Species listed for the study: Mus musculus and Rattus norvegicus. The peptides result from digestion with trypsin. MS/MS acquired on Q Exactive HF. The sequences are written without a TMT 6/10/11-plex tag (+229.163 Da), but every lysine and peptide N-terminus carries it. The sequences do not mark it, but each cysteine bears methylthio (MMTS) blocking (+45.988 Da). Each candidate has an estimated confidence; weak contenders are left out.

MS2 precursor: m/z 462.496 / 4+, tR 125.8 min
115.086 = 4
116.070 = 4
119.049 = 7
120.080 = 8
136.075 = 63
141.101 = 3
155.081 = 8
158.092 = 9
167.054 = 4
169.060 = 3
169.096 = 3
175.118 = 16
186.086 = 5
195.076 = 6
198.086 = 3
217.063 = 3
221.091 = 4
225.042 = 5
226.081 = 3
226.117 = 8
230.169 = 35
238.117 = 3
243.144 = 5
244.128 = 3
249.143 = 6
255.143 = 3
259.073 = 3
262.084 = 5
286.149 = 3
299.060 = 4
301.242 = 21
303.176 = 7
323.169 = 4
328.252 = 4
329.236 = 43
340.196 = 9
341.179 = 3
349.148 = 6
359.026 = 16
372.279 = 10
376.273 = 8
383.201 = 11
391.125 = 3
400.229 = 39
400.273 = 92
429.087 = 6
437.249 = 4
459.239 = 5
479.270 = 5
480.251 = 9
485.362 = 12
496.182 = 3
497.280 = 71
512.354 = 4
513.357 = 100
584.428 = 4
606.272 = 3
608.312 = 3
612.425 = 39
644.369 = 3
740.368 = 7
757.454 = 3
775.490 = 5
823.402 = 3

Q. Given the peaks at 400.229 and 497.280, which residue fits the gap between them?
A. A difference of 97.051 is observed; it matches proline (P), residue mass 97.053.

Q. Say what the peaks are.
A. 513.357 b3; 400.273 b2; 497.280 y5; 136.075 Y immonium; 329.236 b1; 400.229 y4; 612.425 b4; 230.169 cleaved tag; 301.242 a1; 175.118 y1; 485.362 a3; 383.201 y4-NH3; 372.279 a2; 480.251 y5-NH3; 158.092 y1-NH3; 155.081 PG internal; 226.117 PGA internal; 303.176 y3; 740.368 y7; 349.148 YGQ internal; 249.143 y5^2; 775.490 b5; 186.086 GQ internal; 262.084 M(ox)N internal; 584.428 a4; 221.091 YG internal; 323.169 PPGA internal; 608.312 y6-H2O; 286.149 y3-NH3; 823.402 y8-CH4SO; 391.125 M(ox)NE internal; 496.182 YGQM(ox) internal

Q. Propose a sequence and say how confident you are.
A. VALVYGQM(ox)NEPPGAR (almost certain)

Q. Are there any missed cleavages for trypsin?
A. None were missed.

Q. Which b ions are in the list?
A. b1, b2, b3, b4 and b5.

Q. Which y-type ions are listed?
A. y1, y3, y4, y5 and y7.

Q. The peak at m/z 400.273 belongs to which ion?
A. The ion observed at m/z 400.273 is b2. It represents the first 2 residues (VA), charge 1+.